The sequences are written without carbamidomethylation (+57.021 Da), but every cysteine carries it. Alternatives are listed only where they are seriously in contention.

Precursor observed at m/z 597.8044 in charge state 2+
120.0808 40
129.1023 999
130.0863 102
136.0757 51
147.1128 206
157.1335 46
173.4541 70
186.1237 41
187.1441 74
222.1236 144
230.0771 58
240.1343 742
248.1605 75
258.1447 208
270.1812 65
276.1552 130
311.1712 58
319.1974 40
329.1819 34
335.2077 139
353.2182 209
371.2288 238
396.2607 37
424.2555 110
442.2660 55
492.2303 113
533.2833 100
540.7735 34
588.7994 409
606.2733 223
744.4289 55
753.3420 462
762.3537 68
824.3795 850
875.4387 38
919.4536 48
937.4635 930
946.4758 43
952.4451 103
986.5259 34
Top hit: EKLAFNSEEK 99%
Precursor mass error: +1.2 ppm | Share of listed intensity explained: 83% | Backbone bonds with an ion: 8 of 9 | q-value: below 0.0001 | Order not fixed by the main ion series: S7-E8
Assigned peaks: 147.1128 is y1, 276.1552 is y2, 492.2303 is y4, 606.2733 is y5, 753.3420 is y6, 824.3795 is y7, 937.4635 is y8, 533.2833 is y9++, 258.1447 is b2, 371.2288 is b3, 442.2660 is b4, 919.4536 is b8, 129.1023 is y1-H2O, 130.0863 is y1-NH3, 240.1343 is b2-H2O, 353.2182 is b3-H2O, 424.2555 is b4-H2O, 588.7994 is precursor-H2O++, 120.0808 is F immonium

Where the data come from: The study covers Sulfurospirillum multivorans and Sulfurospirillum cavolei NBRC 109482. Cleaved with trypsin. Instrument: Orbitrap Fusion; fragmentation: HCD.